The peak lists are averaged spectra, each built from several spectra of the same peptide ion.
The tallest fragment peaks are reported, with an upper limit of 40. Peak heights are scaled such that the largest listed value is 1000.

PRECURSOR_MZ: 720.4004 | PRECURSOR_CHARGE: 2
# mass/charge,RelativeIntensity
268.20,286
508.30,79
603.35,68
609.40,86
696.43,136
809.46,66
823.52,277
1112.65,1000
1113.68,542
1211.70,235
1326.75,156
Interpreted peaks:
- y7, 823.52
- y10, 1112.65
- y11, 1211.70
- y12, 1326.75
- y10 M+1, 1113.68
Top candidate: LDVSTTESLL[+6.0201]IDK [probable, 90%]
Modifications: a heavy SILAC label on L10
Chemical formula: C56[13C]6H108N14O24
Calculated mass: 1438.7862 Da
Explained intensity: 75%
Organism: Escherichia coli

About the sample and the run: Source organism: Escherichia coli. Fragmentation method: HCD. Expect fragment mass errors of up to 0.5 m/z.